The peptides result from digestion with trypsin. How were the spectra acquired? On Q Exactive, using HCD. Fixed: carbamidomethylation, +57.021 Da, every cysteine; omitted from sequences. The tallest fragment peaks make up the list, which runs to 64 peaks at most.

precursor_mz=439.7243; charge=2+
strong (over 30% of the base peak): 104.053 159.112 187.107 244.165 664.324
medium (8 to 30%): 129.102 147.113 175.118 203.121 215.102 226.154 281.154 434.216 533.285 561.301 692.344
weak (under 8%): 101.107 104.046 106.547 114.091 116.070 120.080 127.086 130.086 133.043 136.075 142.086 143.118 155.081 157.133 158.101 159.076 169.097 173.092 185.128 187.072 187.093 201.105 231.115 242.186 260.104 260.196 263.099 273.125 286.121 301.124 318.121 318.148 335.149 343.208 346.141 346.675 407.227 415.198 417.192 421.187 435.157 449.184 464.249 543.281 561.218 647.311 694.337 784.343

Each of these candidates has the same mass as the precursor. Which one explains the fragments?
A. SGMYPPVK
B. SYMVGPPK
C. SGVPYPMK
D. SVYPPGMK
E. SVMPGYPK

SVMPGYPK (E).

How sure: 99%
Identified fragments:
| m/z | ion |
|---|---|
| 101.107 | imm. K |
| 104.053 | imm. M |
| 127.086 | int(PG-CO) |
| 129.102 | y1-H2O |
| 130.086 | y1-NH3 |
| 136.075 | imm. Y |
| 147.113 | y1 |
| 155.081 | int(PG) |
| 159.112 | a2 |
| 169.097 | b2-H2O |
| 187.107 | b2 |
| 203.121 | int(VM-CO) |
| 226.154 | y2-H2O |
| 231.115 | int(VM) |
| 244.165 | y2 |
| 281.154 | y5(2+) |
| 286.121 | int(MPG) |
| 318.148 | b3 |
| 346.675 | y6(2+) |
| 407.227 | y3 |
| 415.198 | b4 |
| 449.184 | int(MPGY) |
| 464.249 | y4 |
| 561.301 | y5 |
| 692.344 | y6 |
Probable co-eluting peptide: DVMVVCR, charge 2, m/z 439.71; its peaks: y1 175.118, b2 215.102, y2 335.149, b3 346.141, y3 434.216, y4 533.285, y5 664.324